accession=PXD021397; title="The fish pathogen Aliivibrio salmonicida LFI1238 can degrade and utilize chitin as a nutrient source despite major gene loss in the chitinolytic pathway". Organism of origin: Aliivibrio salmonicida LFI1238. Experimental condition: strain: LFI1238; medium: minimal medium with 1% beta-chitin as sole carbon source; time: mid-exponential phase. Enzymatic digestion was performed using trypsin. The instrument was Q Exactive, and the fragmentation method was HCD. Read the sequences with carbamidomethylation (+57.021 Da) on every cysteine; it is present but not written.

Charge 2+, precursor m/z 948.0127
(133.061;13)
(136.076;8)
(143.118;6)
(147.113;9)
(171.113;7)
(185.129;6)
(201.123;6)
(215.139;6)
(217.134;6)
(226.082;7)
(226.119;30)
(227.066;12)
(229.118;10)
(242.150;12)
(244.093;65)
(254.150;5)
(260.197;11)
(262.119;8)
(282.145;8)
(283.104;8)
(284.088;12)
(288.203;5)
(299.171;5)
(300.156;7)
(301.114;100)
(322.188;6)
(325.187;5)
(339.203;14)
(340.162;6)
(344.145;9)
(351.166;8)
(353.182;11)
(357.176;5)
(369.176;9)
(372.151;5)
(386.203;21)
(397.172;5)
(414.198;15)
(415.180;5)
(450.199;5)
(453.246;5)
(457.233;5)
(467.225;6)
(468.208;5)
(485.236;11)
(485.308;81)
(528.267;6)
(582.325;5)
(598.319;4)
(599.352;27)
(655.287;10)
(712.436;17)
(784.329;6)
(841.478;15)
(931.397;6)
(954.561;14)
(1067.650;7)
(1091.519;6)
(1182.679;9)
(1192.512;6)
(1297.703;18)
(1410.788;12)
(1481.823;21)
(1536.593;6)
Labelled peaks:
b3 301.114
y4 485.308
b2 244.093
PQ internal 226.119
y5 599.352
y13 1481.823
a4 386.203
y11 1297.703
y6 712.436
y7 841.478
b4 414.198
PQI internal 339.203
y8 954.561
y12 1410.788
b3-NH3 284.088
b2-NH3 227.066
QI internal 242.150
y2 260.197
b5 485.236
LD internal 229.118
y10 1182.679
y1 147.113
LDD internal 344.145
b3-H2O 283.104
ALD internal 300.156
y9 1067.650
GI internal 171.113
b2-H2O 226.082
NPQ internal 340.162
GI-CO internal 143.118
LD-CO internal 201.123
b5-H2O 467.225
IA internal 185.129
LDDL internal 457.233
QGI internal 299.171
b4-NH3 397.172
LNPQ internal 453.246
b5-NH3 468.208
y5-NH3 582.325
LNP internal 325.187
ALDD internal 415.180
Q[Deamidated]LN internal 357.176
b6 598.319
Candidates, best first:
1. DQGIALDDLLQ[Deamidated]LNPQIK (very strong, 99%)
Modified residues: deamidation on Q11
Elemental formula: C83H139N21O29
Theoretical neutral mass: 1894.0048 Da
Error: +3.2 ppm
Matched intensity: 82%
Backbone bonds with an ion: 14 of 16
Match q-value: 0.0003
Organism: Aliivibrio salmonicida